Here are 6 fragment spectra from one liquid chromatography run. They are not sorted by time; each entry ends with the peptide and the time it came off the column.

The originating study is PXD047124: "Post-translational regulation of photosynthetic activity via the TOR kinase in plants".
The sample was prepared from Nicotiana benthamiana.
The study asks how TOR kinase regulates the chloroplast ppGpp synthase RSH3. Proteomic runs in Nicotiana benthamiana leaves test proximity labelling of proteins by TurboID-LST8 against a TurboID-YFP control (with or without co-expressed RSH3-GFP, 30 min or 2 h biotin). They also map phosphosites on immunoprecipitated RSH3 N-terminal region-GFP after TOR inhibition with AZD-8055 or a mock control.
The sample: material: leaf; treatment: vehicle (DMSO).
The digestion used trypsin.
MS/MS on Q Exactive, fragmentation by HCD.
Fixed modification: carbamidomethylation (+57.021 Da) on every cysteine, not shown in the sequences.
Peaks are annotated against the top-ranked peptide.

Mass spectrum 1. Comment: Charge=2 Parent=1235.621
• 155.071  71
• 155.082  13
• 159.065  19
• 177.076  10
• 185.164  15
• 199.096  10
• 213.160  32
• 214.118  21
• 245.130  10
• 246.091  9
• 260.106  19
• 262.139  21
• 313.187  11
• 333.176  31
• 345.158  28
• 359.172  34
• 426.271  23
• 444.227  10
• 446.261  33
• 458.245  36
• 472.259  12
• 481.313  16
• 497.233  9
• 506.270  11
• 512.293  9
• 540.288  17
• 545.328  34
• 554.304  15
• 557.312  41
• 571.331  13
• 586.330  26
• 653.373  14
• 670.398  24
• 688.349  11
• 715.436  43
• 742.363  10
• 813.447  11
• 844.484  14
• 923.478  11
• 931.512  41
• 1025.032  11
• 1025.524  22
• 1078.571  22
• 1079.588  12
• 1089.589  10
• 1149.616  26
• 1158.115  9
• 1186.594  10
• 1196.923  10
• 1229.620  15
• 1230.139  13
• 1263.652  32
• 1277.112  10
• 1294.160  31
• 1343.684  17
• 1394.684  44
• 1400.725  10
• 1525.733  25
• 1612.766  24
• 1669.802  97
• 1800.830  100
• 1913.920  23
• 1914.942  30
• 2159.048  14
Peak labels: a2 185.164 | b2 213.160 | internal-VN 214.118 | internal-MI 245.130 | internal-NM 246.091 | y2 262.139 | internal-VVN 313.187 | y3 333.176 | internal-VNM 345.158 | internal-NMI 359.172 | b4 426.271 | internal-VVNM 444.227 | y4 446.261 | internal-VNMI 458.245 | b5-NH3 540.288 | y5 545.328 | b5 557.312 | b6-NH3 653.373 | b6 670.398 | y7 715.436 | y8 844.484 | y9 931.512 | y10 1078.571 | y11 1149.616 | y12 1263.652 | y13 1394.684 | y14 1525.733 | y15 1612.766 | y16 1669.802 | y17 1800.830 | y18 1913.920
Proposed sequence: LVVNMIMGSMMNAFSEGIVLADK
Conf.: 90%
Elution time: 62.8 minutes

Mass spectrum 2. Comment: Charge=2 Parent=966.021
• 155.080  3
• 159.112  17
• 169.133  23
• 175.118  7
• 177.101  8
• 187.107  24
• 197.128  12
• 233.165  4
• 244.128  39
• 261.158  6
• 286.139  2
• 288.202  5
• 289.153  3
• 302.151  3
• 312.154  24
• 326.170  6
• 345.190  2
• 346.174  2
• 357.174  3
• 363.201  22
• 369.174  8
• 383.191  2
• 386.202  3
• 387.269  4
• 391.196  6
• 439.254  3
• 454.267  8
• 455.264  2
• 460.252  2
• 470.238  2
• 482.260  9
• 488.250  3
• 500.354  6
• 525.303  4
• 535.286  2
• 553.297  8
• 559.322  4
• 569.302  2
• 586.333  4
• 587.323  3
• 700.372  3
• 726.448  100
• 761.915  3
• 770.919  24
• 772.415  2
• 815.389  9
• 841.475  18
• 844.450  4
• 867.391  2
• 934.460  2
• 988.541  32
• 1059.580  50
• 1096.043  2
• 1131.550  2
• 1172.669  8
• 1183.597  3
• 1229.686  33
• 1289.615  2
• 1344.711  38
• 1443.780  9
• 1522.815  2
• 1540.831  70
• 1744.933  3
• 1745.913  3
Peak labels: a2 159.112 | internal-PV-CO 169.133 | y1 175.118 | b2 187.107 | internal-PV 197.128 | b3 244.128 | internal-DGL 286.139 | y2 288.202 | internal-GFP 302.151 | internal-PVD 312.154 | internal-DGLA 357.174 | a4 363.201 | internal-PVDG 369.174 | y3 387.269 | b4 391.196 | internal-PELV 439.254 | a5 460.252 | b5-H2O 470.238 | internal-PVDGL 482.260 | b5 488.250 | y4 500.354 | internal-PVDGLA 553.297 | b6-H2O 569.302 | y6 726.448 | y14-H2O++ 761.915 | y14++ 770.919 | y7 841.475 | y15++ 844.450 | y8 988.541 | y9 1059.580 | y10 1172.669 | y11 1229.686 | y12 1344.711 | y13 1443.780 | y14-H2O 1522.815 | y14 1540.831 | y16 1744.933
Proposed sequence: SVGFPVDGLAFDPELVIR
Conf.: 99%
Elution time: 50.3 minutes

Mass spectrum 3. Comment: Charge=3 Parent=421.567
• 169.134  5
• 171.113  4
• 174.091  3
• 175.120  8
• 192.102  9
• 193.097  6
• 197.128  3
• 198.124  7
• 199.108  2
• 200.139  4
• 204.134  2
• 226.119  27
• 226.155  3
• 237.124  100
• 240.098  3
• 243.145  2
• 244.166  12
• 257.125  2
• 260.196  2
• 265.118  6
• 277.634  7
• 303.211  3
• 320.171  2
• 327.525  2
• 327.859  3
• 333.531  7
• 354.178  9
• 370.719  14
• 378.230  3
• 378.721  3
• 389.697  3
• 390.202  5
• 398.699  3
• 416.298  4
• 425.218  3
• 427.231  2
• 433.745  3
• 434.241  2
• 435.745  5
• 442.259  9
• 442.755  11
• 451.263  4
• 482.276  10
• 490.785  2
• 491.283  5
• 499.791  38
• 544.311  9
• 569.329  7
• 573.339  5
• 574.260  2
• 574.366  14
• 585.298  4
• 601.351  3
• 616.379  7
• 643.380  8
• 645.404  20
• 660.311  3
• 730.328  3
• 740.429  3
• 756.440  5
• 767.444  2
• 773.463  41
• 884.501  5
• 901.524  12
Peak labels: internal-PQ-CO 198.124 | y3-NH3++ 200.139 | internal-PQ 226.119 | a2 237.124 | internal-QQ 257.125 | b2 265.118 | y2 303.211 | y9+++ 333.531 | internal-PQQ 354.178 | y7-H2O++ 378.230 | y7-NH3++ 378.721 | y3 416.298 | internal-PQQA 425.218 | y8-H2O++ 442.259 | y8-NH3++ 442.755 | y8++ 451.263 | y9-H2O++ 490.785 | y9++ 499.791 | y5 574.366 | y6 645.404 | y7-NH3 756.440 | y7 773.463 | y8-NH3 884.501 | y8 901.524
Proposed sequence: TYPQQAGTIRK
Conf.: 99%
Elution time: 10.9 minutes

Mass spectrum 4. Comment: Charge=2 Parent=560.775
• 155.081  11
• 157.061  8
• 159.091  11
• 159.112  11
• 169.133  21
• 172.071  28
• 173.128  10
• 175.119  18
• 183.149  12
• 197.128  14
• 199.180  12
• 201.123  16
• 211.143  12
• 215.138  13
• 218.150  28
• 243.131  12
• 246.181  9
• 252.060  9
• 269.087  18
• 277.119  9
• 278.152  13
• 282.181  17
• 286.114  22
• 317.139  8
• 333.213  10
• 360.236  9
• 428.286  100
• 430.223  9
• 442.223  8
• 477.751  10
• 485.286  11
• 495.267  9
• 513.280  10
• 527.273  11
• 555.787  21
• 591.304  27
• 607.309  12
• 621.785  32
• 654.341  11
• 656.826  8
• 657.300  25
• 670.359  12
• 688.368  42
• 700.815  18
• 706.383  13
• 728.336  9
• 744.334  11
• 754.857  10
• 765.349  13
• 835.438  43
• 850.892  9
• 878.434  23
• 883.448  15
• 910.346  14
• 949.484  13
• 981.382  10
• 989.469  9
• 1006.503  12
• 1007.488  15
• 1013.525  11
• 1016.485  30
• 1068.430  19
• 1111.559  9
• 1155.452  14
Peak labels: b2 172.071 | y2-NH3 201.123 | y2 218.150 | b3-NH3 269.087 | internal-PLA 282.181 | b3 286.114 | y4 428.286 | y6-H2O 670.359 | y6 688.368 | y7 835.438 | y8 949.484 | y9-NH3 989.469 | y9 1006.503
Proposed sequence: NGNFEMPLAK
Conf.: 99%
Elution time: 23.0 minutes

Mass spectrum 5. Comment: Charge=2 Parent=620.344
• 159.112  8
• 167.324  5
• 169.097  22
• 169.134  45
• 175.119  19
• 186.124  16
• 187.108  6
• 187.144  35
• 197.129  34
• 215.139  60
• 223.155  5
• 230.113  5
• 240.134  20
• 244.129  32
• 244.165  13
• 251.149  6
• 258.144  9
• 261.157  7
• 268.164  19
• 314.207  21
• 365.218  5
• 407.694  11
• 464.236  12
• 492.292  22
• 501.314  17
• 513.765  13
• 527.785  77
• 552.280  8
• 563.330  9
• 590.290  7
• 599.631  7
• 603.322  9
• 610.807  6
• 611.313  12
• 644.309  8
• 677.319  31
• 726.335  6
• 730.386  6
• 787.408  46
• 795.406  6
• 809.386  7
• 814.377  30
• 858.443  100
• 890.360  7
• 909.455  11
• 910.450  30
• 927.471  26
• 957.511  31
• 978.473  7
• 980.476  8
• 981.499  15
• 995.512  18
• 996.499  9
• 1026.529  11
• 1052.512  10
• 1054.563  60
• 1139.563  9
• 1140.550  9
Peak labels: b2-NH3 169.097 | y1 175.119 | b2 186.124 | internal-PVA 268.164 | b4-NH3 365.218 | b6-H2O 492.292 | y5 501.314 | y11++ 527.785 | y7 730.386 | y8 787.408 | y9 858.443 | y10 957.511 | y11 1054.563
Proposed sequence: GKPVAGNDVGAVR
Conf.: 99%
Probably mixed in: VSAANSRPPNPQ, 2+, precursor 619.32. Ions: b2 187.108 | y2 244.129 | b3 258.144 | y5 552.280 | y7 795.406 | y8 909.455
Elution time: 10.8 minutes

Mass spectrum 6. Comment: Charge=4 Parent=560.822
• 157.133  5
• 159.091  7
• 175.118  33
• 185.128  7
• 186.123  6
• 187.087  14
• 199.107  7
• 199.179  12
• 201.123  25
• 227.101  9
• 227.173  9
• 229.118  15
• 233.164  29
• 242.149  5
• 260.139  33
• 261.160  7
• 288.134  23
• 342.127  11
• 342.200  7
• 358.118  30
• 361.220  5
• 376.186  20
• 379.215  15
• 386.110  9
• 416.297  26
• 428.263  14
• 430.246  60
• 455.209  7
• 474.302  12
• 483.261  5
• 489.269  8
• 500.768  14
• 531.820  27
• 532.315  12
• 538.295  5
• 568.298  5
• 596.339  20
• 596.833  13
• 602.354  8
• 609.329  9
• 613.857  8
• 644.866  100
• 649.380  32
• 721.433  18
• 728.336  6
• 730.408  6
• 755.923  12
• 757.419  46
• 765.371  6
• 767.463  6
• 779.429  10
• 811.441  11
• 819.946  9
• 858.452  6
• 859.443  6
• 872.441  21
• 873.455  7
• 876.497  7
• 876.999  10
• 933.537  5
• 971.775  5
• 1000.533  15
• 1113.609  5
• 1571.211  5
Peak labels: a2 233.164 | b2 261.160 | internal-DPE 342.127 | internal-DLL 342.200 | b3 376.186 | y6++ 379.215 | y3 416.297 | internal-PEDL 455.209 | b4 489.269 | y8++ 500.768 | b5 602.354 | y10++ 613.857 | y11++ 649.380 | b6 730.408 | y13++ 755.923 | y6 757.419 | y14-NH3++ 811.441 | y14++ 819.946 | y7 872.441 | y15++ 876.497 | y15++ isotope 876.999 | y8 1000.533 | y9 1113.609
Proposed sequence: LFDLLQNVALIKDPEDLRK
Conf.: 99%
Elution time: 42.5 minutes